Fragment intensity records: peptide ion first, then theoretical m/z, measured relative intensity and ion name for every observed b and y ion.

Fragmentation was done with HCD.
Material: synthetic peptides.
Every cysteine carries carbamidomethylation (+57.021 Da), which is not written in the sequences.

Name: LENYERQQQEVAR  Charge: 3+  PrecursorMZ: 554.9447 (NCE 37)
mz:175.12 ab:150 y1
mz:243.13 ab:160 b2
mz:246.16 ab:50 y2
mz:345.22 ab:90 y3
mz:357.18 ab:30 b3
mz:474.27 ab:70 y4
mz:507.78 ab:140 y8(2+)
mz:572.30 ab:140 y9(2+)
mz:602.33 ab:80 y5
mz:653.83 ab:220 y10(2+)
mz:710.85 ab:999 y11(2+)
mz:730.38 ab:50 y6
mz:775.37 ab:490 y12(2+)
mz:858.44 ab:80 y7

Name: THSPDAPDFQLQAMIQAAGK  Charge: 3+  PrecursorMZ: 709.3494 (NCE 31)
mz:147.11 ab:120 y1
mz:204.13 ab:290 y2
mz:239.11 ab:320 b2
mz:275.17 ab:230 y3
mz:294.18 ab:20 y6(2+)
mz:326.15 ab:290 b3
mz:346.21 ab:400 y4
mz:353.66 ab:50 b7(2+)
mz:411.17 ab:110 b8(2+)
mz:459.25 ab:20 y9(2+)
mz:474.27 ab:340 y5
mz:484.71 ab:200 b9(2+)
mz:515.79 ab:10 y10(2+)
mz:538.23 ab:110 b5
mz:548.74 ab:190 b10(2+)
mz:587.35 ab:390 y6
mz:605.28 ab:160 b11(2+)
mz:609.26 ab:779 b6
mz:669.31 ab:80 b12(2+)
mz:704.83 ab:120 b13(2+)
mz:706.32 ab:40 b7
mz:718.39 ab:569 y7
mz:759.39 ab:10 y14(2+)
mz:770.35 ab:10 b14(2+)
mz:789.43 ab:999 y8
mz:821.34 ab:909 b8
mz:917.49 ab:649 y9
mz:968.41 ab:280 b9
mz:1030.57 ab:380 y10
mz:1096.47 ab:490 b10
mz:1158.63 ab:50 y11
mz:1209.55 ab:90 b11

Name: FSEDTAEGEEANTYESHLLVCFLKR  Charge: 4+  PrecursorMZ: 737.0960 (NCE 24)
mz:175.12 ab:105 y1
mz:235.11 ab:631 b2
mz:364.15 ab:105 b3
mz:479.18 ab:315 b4
mz:555.96 ab:105 y13(3+)
mz:580.22 ab:263 b5
mz:593.98 ab:158 y14(3+)
mz:617.66 ab:158 y15(3+)
mz:636.87 ab:158 y10(2+)
mz:651.26 ab:315 b6
mz:660.67 ab:105 y16(3+)
mz:701.39 ab:421 y11(2+)
mz:722.69 ab:368 y18(3+)
mz:765.71 ab:315 y19(3+)
mz:780.30 ab:315 b7
mz:782.92 ab:789 y12(2+)
mz:789.39 ab:315 y20(3+)
mz:822.47 ab:105 y6
mz:823.07 ab:158 y21(3+)
mz:833.44 ab:631 y13(2+)
mz:837.33 ab:105 b8
mz:861.41 ab:158 y22(3+)
mz:890.46 ab:999 y14(2+)
mz:904.43 ab:315 y23(3+)
mz:925.98 ab:683 y15(2+)
mz:933.44 ab:210 y24(3+)
mz:966.37 ab:210 b9
mz:990.50 ab:526 y16(2+)
mz:1055.03 ab:105 y17(2+)
mz:1083.54 ab:473 y18(2+)
mz:1095.41 ab:158 b10
mz:1148.06 ab:210 y19(2+)
mz:1183.58 ab:53 y20(2+)

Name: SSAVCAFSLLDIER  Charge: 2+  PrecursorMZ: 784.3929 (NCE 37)
mz:175.07 ab:143 b2
mz:175.12 ab:589 y1
mz:246.11 ab:874 b3
mz:304.16 ab:161 y2
mz:345.18 ab:214 b4
mz:417.25 ab:945 y3
mz:505.21 ab:18 b5
mz:532.27 ab:303 y4
mz:645.36 ab:303 y5
mz:758.44 ab:250 y6
mz:845.47 ab:714 y7
mz:992.54 ab:767 y8
mz:1063.58 ab:731 y9
mz:1223.61 ab:999 y10
mz:1322.68 ab:125 y11
mz:1393.71 ab:36 y12

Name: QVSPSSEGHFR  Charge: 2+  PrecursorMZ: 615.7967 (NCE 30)
mz:175.12 ab:80 y1
mz:228.13 ab:230 b2
mz:315.17 ab:110 b3
mz:322.19 ab:60 y2
mz:410.19 ab:20 y7(2+)
mz:458.72 ab:500 y8(2+)
mz:502.23 ab:290 y9(2+)
mz:516.27 ab:170 y4
mz:551.77 ab:30 y10(2+)
mz:645.31 ab:70 y5
mz:732.34 ab:190 y6
mz:819.37 ab:180 y7
mz:916.43 ab:709 y8
mz:1003.46 ab:999 y9

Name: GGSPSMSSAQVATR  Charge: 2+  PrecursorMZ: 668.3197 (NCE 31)
mz:175.12 ab:30 y1
mz:202.08 ab:20 b3
mz:276.17 ab:30 y2
mz:347.20 ab:80 y3
mz:386.17 ab:30 b5
mz:446.27 ab:40 y4
mz:517.21 ab:30 b6
mz:567.78 ab:999 y11(2+)
mz:574.33 ab:50 y5
mz:611.30 ab:60 y12(2+)
mz:645.37 ab:80 y6
mz:732.40 ab:180 y7
mz:819.43 ab:519 y8
mz:950.47 ab:250 y9
mz:1037.50 ab:190 y10
mz:1134.56 ab:90 y11

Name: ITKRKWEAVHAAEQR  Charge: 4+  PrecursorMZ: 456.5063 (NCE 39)
mz:175.12 ab:230 y1
mz:215.14 ab:40 b2
mz:303.18 ab:539 y2
mz:356.18 ab:609 y6(2+)
mz:405.71 ab:30 y7(2+)
mz:407.26 ab:10 b6(2+)
mz:417.24 ab:20 b10(3+)
mz:432.22 ab:190 y3
mz:441.23 ab:30 y8(2+)
mz:471.78 ab:20 b7(2+)
mz:494.26 ab:20 y12(3+)
mz:503.26 ab:609 y4
mz:505.75 ab:10 y9(2+)
mz:507.30 ab:70 b8(2+)
mz:536.96 ab:60 y13(3+)
mz:556.83 ab:120 b9(2+)
mz:570.64 ab:190 y14(3+)
mz:574.29 ab:999 y5
mz:625.36 ab:40 b10(2+)
mz:627.43 ab:10 b5
mz:711.35 ab:350 y6
mz:810.42 ab:40 y7
mz:881.46 ab:30 y8
mz:1010.50 ab:10 y9
mz:1013.59 ab:10 b8

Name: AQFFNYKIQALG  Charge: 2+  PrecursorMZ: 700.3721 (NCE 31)
mz:189.12 ab:180 y2
mz:200.10 ab:999 b2
mz:260.16 ab:30 y3
mz:347.17 ab:260 b3
mz:388.22 ab:30 y4
mz:494.24 ab:20 b4
mz:506.77 ab:20 b8(2+)
mz:570.80 ab:10 b9(2+)
mz:606.31 ab:20 b10(2+)
mz:608.28 ab:20 b5
mz:629.40 ab:100 y6
mz:771.35 ab:110 b6
mz:792.46 ab:80 y7
mz:899.44 ab:40 b7
mz:906.50 ab:120 y8
mz:1012.53 ab:280 b8
mz:1053.57 ab:100 y9
mz:1140.58 ab:70 b9
mz:1200.64 ab:120 y10
mz:1211.62 ab:100 b10

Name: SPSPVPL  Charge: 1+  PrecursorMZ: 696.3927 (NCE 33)
mz:185.09 ab:240 b2
mz:229.15 ab:999 y2
mz:272.12 ab:160 b3
mz:328.22 ab:20 y3
mz:369.18 ab:250 b4
mz:425.28 ab:70 y4
mz:468.25 ab:549 b5
mz:512.31 ab:20 y5
mz:565.30 ab:10 b6
mz:609.36 ab:20 y6

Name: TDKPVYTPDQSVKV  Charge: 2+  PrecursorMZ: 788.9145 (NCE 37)
mz:217.08 ab:180 b2
mz:246.18 ab:839 y2
mz:345.18 ab:170 b3
mz:345.25 ab:110 y3
mz:432.28 ab:180 y4
mz:442.23 ab:120 b4
mz:541.30 ab:180 b5
mz:560.34 ab:180 y5
mz:704.36 ab:130 b6
mz:772.42 ab:999 y7
mz:805.41 ab:190 b7
mz:873.47 ab:370 y8
mz:1036.53 ab:509 y9
mz:1135.60 ab:190 y10
mz:1232.65 ab:759 y11

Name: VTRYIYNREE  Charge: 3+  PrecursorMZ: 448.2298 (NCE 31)
mz:148.06 ab:20 y1
mz:357.22 ab:100 b3
mz:433.20 ab:50 y3
mz:520.29 ab:140 b4
mz:547.25 ab:320 y4
mz:571.78 ab:110 y8(2+)
mz:622.31 ab:999 y9(2+)
mz:633.37 ab:130 b5
mz:710.31 ab:380 y5
mz:823.39 ab:40 y6
mz:986.46 ab:50 y7